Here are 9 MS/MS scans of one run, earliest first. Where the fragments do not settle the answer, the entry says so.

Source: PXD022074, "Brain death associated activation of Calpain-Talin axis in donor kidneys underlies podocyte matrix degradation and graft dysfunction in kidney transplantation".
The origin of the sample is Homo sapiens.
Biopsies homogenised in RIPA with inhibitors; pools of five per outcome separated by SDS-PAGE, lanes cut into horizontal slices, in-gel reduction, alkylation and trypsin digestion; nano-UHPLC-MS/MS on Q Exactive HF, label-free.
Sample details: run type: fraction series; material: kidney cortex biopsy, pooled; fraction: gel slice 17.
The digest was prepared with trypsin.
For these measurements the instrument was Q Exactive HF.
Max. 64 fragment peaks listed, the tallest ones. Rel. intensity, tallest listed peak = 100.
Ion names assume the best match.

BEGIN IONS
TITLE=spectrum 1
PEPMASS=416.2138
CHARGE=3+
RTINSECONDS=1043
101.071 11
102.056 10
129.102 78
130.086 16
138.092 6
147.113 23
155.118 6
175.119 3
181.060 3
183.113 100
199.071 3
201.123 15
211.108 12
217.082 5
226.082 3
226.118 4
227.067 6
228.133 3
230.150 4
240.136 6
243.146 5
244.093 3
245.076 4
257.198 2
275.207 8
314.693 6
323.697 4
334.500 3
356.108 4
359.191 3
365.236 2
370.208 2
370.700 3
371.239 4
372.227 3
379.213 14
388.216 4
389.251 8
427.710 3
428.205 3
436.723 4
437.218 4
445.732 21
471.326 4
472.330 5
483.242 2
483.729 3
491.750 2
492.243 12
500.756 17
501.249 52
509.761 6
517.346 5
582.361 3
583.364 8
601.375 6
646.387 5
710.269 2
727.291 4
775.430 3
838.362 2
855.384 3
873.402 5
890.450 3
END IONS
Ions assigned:
101.071  imm Q
102.056  a1
129.102  y1-H2O
130.086  y1-NH3
147.113  y1
201.123  a2
211.108  b2-H2O
217.082  int. DE-CO
227.067  int. DE-H2O
228.133  int. VQ
243.146  int. KN
244.093  int. QD
245.076  int. DE
257.198  y2-H2O
275.207  y2
314.693  y5-H2O++
323.697  y5++
371.239  y3-H2O
372.227  y3-NH3
379.213  y6-H2O++
388.216  y6++
389.251  y3
436.723  y7-H2O++
437.218  y7-NH3++
445.732  y7++
500.756  y8-H2O++
501.249  y8-NH3++
509.761  y8++
517.346  y4
646.387  y5
775.430  y6
890.450  y7
Sequences that fit:
#1 EVQDEEKNKK (very high, 99%)
Mods: none | Formula: C51H87N15O21 | Calculated monoisotopic mass: 1245.6201 Da

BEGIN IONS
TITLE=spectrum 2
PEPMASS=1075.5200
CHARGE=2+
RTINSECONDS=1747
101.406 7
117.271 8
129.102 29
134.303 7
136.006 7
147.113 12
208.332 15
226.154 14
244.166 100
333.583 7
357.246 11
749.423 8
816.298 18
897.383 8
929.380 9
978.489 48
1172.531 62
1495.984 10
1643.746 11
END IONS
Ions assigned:
129.102  y1-H2O
147.113  y1
226.154  y2-H2O
244.166  y2
357.246  y3
749.423  b6
897.383  b16++
978.489  b8
1172.531  y11
1643.746  y15
Sequences that fit:
#1 IKQHLENDPGSNEDTDIPK (high, 90%)
Mods: none | Formula: C90H144N26O35 | Calculated monoisotopic mass: 2149.0287 Da

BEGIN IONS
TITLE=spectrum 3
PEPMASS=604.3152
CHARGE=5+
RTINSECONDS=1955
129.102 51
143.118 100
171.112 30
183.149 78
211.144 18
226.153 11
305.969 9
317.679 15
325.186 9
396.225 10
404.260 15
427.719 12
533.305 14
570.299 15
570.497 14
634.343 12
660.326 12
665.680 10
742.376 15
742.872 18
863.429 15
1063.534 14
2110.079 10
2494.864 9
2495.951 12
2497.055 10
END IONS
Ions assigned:
129.102  y1-H2O
143.118  a2
171.112  b2
183.149  int. PL-CO
211.144  int. PL
226.153  int. PK
317.679  y5++
325.186  int. PLN
396.225  int. PLNA
404.260  y3
533.305  y4
570.299  y15+++
634.343  y5
742.376  y13++
742.872  y13++ isotope
863.429  y7
1063.534  y9
Sequences that fit:
#1 AVPLNASKQDGPMPKPHSVSLNDTETRK (high, 90%)
Mods: none | Formula: C128H213N39O43S | Calculated monoisotopic mass: 3016.5400 Da

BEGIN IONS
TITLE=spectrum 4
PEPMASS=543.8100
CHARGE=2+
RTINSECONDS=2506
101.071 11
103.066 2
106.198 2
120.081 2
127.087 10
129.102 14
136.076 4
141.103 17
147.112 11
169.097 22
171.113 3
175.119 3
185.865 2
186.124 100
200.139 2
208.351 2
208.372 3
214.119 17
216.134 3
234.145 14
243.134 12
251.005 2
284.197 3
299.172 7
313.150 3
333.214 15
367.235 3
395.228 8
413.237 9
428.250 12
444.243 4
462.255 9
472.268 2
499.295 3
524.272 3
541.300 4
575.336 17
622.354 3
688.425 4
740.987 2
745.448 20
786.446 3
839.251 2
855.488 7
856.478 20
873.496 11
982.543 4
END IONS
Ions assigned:
101.071  imm Q
129.102  y1-H2O
147.112  y1
171.113  int. GI
186.124  a2
214.119  b2
216.134  y2-H2O
234.145  y2
243.134  int. LE
284.197  int. GIL
299.172  int. QGI
333.214  y3
413.237  int. GILE
428.250  y8-H2O++
444.243  y4-H2O
462.255  y4
575.336  y5
688.425  y6
745.448  y7
855.488  y8-H2O
856.478  y8-NH3
873.496  y8
Sequences that fit:
#1 NVQGILEVSK (very high, 99%)
Mods: none | Formula: C47H83N13O16 | Calculated monoisotopic mass: 1085.6081 Da

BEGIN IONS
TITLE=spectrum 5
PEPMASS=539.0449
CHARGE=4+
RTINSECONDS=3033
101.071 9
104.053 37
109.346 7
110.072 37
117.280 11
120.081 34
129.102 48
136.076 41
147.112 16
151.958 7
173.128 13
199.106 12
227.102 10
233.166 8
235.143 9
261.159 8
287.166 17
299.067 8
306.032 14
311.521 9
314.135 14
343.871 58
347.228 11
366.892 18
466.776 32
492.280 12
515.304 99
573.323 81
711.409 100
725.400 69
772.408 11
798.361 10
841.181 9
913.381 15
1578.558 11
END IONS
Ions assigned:
104.053  imm M
120.081  imm F
129.102  y1-H2O
136.076  imm Y
147.112  y1
199.106  int. PE-CO
227.102  int. PE
235.143  a2
287.166  y5++
311.521  b7+++
314.135  int. PES
343.871  b8+++
347.228  y3
466.776  b7++
515.304  b8++
573.323  y5
725.400  b12++
Sequences that fit:
#1 VYFRLPRPPPPEMPESLK (high, 90%)
Mods: none | Formula: C101H157N25O25S | Calculated monoisotopic mass: 2152.1503 Da

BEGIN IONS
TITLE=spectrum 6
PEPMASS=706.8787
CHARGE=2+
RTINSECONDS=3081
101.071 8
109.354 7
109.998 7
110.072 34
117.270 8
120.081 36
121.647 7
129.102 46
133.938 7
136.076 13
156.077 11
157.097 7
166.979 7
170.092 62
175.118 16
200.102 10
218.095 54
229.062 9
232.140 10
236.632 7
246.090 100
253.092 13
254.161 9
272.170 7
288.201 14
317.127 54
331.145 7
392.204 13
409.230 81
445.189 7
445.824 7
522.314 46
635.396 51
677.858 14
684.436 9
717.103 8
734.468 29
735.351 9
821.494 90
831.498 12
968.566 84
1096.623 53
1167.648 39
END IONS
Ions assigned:
101.071  imm Q
110.072  imm H
120.081  imm F
156.077  y1
200.102  int. AQ
218.095  a2
229.062  b2-NH3
246.090  b2
254.161  int. PR
317.127  b3
331.145  int. MAQ
392.204  y3-NH3
409.230  y3
445.189  b4
522.314  y4
635.396  y5
734.468  y6
821.494  y7
968.566  y8
1096.623  y9
1167.648  y10
Sequences that fit:
#1 NMAQFSVLLPRH (very high, 99%)
Mods: none | Formula: C63H101N19O16S | Calculated monoisotopic mass: 1411.7394 Da

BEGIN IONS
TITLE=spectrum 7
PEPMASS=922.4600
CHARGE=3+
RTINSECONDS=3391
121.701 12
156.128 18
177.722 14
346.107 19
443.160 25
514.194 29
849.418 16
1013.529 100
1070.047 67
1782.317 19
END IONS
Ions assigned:
346.107  b3
443.160  b4
514.194  b5
849.418  y16++
1013.529  y10
1070.047  y20++
Sequences that fit:
#1 [Acetyl]-MDGPAIITQVTNPKEDEGRLPGAGEK (low, 60%)

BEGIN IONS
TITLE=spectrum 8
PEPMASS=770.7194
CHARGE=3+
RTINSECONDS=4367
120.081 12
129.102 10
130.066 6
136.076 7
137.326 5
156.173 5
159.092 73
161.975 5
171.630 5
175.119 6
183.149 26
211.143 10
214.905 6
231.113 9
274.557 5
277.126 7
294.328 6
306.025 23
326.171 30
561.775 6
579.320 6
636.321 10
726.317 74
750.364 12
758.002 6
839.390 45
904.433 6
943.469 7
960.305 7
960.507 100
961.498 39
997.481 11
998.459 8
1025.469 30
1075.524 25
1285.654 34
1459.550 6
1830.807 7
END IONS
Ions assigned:
120.081  imm F
136.076  b2++
159.092  imm W
175.119  y1
183.149  int. PL-CO
211.143  int. PL
326.171  int. PLD
561.775  b10++
636.321  y5
726.317  b7
750.364  y6
839.390  b8
943.469  y8-NH3
960.507  y8
997.481  a9
1025.469  b9
1075.524  y9
1285.654  y11
Sequences that fit:
#1 NRDGPADIWPLDPLNGAWFR (high, 90%)
Mods: none | Formula: C106H152N30O29 | Calculated monoisotopic mass: 2309.1341 Da

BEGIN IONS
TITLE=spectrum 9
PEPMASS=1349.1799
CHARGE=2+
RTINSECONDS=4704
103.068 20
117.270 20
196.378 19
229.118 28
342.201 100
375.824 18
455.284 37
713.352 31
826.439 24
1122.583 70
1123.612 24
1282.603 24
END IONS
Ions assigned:
229.118  b2
342.201  b3
455.284  b4
713.352  y6
826.439  y7
1122.583  y11
1282.603  y12
Sequences that fit:
#1 IDILINC[Carbamidomethyl]AAGNFLC[Carbamidomethyl]PAGALSFNAFK (high, 90%)
Mods: carbamidomethylation on C7 and carbamidomethylation on C14 | Formula: C122H189N31O34S2 | Calculated monoisotopic mass: 2696.3455 Da